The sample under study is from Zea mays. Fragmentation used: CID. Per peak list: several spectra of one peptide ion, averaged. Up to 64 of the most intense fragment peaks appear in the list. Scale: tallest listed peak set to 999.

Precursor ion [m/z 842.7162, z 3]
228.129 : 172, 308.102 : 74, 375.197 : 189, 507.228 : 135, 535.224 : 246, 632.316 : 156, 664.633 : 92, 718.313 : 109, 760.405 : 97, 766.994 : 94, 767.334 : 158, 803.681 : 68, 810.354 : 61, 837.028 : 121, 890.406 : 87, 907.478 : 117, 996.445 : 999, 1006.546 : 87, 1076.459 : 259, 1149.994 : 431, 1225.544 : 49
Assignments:
1149.99  y20++
1076.46  y19++
535.22  b4
375.20  b3
228.13  b2
767.33  y20+++ isotope
632.32  y6
507.23  a4
837.03  prec-NH3+++
907.48  y8
760.41  y7
766.99  y20+++
890.41  y16++
1006.55  y9
308.10  int FC[Carbamidomethyl]
What it could be:
1) VQFC[Carbamidomethyl]PDGDDDEEIVFKPTASEK | strong
Modifications: carbamidomethylation on C4; Matched intensity: 64%; Bonds covered: 8 of 21; Residues whose order the peaks leave open: V1-Q2, P5-D6, G7-I13, P17-K22